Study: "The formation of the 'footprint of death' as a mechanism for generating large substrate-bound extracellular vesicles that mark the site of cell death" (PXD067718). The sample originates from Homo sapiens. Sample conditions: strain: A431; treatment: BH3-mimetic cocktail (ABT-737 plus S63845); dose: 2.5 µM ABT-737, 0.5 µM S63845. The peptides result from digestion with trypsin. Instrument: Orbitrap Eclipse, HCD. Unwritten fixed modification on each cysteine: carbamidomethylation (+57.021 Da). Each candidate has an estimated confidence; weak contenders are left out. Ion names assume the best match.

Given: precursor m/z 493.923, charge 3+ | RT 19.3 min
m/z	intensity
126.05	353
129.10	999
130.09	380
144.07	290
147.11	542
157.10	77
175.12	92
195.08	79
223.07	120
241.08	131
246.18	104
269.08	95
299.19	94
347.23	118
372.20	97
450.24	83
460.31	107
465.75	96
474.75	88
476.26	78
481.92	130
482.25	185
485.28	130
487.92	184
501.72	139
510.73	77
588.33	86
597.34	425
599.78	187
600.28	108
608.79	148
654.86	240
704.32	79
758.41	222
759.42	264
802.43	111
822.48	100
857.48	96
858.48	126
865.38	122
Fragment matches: 147.11 y1, 246.18 y2, 347.23 y3, 460.31 y4, 299.19 y5^2, 822.48 y8, 597.34 y11^2, 654.86 y12^2, 510.73 b9^2, 129.10 y1-H2O, 130.09 y1-NH3, 588.33 y11-H2O^2, 269.08 b2-H2O, 865.38 b8-H2O, 501.72 b9-H2O^2, 608.79 b11-H2O^2, 144.07 a1, 487.92 precursor-H2O^3, 372.20 SQR internal, 476.26 PGAHL internal
Top hit: [Acetyl]-EDSQRPGAHLTVK
Posterior probability: 80%
Precursor neutral mass: 1478.747 Da